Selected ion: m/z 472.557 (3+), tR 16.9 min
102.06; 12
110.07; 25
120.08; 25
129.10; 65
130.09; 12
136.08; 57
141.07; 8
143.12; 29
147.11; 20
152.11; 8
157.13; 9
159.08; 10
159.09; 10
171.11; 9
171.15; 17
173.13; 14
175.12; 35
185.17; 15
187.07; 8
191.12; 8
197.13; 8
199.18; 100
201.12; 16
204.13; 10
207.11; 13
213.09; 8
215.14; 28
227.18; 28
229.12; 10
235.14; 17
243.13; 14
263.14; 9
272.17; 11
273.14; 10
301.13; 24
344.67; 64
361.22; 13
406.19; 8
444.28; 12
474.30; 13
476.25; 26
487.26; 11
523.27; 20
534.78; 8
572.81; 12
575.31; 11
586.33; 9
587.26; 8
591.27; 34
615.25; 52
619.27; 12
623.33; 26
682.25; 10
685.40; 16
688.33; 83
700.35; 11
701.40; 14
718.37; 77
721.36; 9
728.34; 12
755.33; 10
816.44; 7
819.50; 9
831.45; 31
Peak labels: y1 +R (175.12), y3 +SV (361.22), y4 +D (476.25), y5 +D (591.27), y6 +P (688.33), y6++ (344.67), b2 +HY (301.13), b6 (615.25), b7 +L (728.34), a2 (273.14), a6 (587.26), a7 (700.35), immonium E (102.06), immonium H (110.07), immonium Y (136.08)
Putative peptide: HYAGEGLPDDSVR
Estimated confidence: firm
Modified residues: none | Monoisotopic mass: 1414.6477 Da | Explained intensity: 35% | Backbone bonds with an ion: 7 of 12 | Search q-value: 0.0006 | Neutral mass: 1414.649 Da | Order not shown by the fragments: H1-Y2, A3-G6, S11-V12

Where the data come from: Recorded for this sample: organism: mouse cecal microbiota; treatment: 100% U-13C glucose labelling; medium: deoxygenated M9 medium with 0.3 g/L sodium thioglycolate; setting: anaerobic incubation. The peptides come from proteins digested with trypsin. Fragmentation: HCD; instrument: Orbitrap Fusion Lumos.